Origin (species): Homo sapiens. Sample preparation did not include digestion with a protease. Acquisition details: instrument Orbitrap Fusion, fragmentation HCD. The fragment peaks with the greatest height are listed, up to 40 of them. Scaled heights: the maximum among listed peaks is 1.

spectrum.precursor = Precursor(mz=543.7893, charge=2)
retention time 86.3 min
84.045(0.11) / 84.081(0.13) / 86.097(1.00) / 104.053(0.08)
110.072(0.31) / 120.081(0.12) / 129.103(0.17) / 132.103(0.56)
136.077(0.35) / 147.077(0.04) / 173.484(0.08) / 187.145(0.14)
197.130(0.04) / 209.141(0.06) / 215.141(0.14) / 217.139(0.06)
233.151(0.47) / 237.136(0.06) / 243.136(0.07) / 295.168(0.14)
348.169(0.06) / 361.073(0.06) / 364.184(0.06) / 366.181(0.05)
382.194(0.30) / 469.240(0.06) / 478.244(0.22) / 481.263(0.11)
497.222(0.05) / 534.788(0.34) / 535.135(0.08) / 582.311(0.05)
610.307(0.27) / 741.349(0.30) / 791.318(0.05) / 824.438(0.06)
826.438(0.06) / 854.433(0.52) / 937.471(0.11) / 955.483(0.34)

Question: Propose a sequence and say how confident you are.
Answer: MLHVEMLTL (99%)

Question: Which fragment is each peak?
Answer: immonium L/I at 86.097 | y1 at 132.103 | b7 at 854.433 | y2 at 233.151 | b8 at 955.483 | precursor-H2O++ at 534.788 | immonium H at 110.072 | b3 at 382.194 | b6 at 741.349 | b5 at 610.307 | b8++ at 478.244 | y2-H2O at 215.141 | immonium E-H2O at 84.045 | b8-H2O at 937.471 | b4 at 481.263 | immonium M at 104.053 | a2 at 217.139 | internal HV at 237.136 | internal HVE-H2O at 348.169 | b8-H2O++ at 469.240 | a7 at 826.438 | y7-H2O at 824.438 | internal HV-CO at 209.141 | b3-H2O at 364.184 | internal HVE at 366.181 | internal HVEM at 497.222 | a5 at 582.311

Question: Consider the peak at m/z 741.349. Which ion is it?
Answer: It is b6 at m/z 741.349: the first 6 residues (MLHVEM), charge 1+.